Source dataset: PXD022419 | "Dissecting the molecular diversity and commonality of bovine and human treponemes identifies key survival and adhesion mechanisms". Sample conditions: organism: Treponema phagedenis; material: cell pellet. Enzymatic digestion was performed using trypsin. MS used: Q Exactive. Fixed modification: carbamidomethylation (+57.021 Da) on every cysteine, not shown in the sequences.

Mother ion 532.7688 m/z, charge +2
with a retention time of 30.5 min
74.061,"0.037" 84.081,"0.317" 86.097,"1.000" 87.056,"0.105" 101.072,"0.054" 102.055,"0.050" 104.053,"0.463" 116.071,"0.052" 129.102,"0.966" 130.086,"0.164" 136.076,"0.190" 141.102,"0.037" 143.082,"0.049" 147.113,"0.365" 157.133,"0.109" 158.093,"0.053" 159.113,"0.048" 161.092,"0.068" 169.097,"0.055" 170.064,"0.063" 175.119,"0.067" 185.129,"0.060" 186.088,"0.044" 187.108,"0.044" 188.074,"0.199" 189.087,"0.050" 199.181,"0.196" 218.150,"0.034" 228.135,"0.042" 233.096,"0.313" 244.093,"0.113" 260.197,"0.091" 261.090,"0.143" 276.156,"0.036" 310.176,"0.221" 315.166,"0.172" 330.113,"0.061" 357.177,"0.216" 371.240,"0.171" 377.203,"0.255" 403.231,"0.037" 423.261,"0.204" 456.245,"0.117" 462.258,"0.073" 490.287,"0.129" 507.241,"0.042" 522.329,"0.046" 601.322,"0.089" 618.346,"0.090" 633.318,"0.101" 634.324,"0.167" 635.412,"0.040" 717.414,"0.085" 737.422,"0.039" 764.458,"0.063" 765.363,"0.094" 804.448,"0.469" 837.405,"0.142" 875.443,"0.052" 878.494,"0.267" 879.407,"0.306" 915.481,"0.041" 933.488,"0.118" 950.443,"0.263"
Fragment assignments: imm. T at 74.061, imm. K-NH3 at 84.081, imm. L/I at 86.097, imm. Q at 101.072, imm. E at 102.055, imm. M at 104.053, y1-H2O at 129.102, y1-NH3 at 130.086, y1 at 147.113, a2 at 233.096, b2 at 261.090, y2 at 276.156, internal SVQ at 315.166, b3-H2O at 330.113, y3 at 377.203, y4 at 490.287, y5-NH3 at 601.322, y5 at 618.346, y6 at 717.414, y7 at 804.448, y8-H2O at 915.481, y8 at 933.488
Candidates, best first:
  MESVQITEK (prob. 99%)
Formula: C44H77N11O17S; Monoisotopic mass: 1063.5220 Da; Mass error: +1.0 ppm; Intensity explained: 55%; Backbone bonds with an ion: 8 of 8; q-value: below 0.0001; Measured neutral mass: 1063.523 Da
Apparently also in the isolation window: GKNELVLYK (2+), giving y2 at 310.176, y3 at 423.261, y4 at 522.329, y5 at 635.412, y6 at 764.458, y7 at 878.494